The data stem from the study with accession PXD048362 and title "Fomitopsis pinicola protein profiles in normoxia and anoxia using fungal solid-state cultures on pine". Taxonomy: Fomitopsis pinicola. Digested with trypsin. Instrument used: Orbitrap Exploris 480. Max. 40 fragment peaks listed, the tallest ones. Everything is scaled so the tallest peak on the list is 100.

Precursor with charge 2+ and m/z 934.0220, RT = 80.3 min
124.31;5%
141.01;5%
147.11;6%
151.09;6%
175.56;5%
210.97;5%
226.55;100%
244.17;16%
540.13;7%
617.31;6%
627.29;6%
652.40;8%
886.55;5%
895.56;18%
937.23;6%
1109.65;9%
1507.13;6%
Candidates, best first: {"LGSC[Carbamidomethyl]GGLIDVPVGTVVVPK": "tentative"}
Measured neutral mass: 1866.029 Da
Matched peaks: 147.11 y1, 244.17 y2, 627.29 b7-H2O, 895.56 y9, 1109.65 y11